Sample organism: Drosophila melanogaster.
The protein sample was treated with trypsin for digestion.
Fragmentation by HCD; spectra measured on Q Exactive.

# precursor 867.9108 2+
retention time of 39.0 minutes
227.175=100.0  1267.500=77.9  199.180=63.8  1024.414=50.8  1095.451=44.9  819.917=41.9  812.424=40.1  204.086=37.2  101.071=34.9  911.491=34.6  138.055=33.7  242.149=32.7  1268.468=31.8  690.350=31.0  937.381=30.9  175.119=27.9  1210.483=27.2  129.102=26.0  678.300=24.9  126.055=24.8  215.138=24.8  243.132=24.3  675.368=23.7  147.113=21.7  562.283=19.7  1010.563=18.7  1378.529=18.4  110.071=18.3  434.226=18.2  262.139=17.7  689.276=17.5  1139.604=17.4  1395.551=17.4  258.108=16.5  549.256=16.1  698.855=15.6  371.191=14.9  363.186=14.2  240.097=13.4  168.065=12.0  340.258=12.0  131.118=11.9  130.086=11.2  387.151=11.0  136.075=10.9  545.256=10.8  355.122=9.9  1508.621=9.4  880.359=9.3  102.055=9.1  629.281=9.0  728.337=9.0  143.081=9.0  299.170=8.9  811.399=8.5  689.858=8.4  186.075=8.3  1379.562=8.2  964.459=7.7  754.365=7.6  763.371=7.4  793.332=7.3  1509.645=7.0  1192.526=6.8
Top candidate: ILIQGN(deam)ASGSDESSAER
Conf.: 99%
Mods: deamidation on N6 | Chemical formula: C69H115N21O31 | Intensity explained: 44% | Bonds covered: 12 of 16 | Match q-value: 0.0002
Ion assignments: 101.07 immonium Q, 102.06 immonium E, 175.12 y1, 199.18 a2, 227.18 b2, 299.17 int. IQG, 340.26 b3, 549.26 y5, 678.30 y6, 689.28 y14-18(2+), 793.33 y7, 880.36 y8, 937.38 y9, 1024.41 y10, 1095.45 y11, 1210.48 y12, 1267.50 y13, 1378.53 y14-17, 1395.55 y14, 1508.62 y15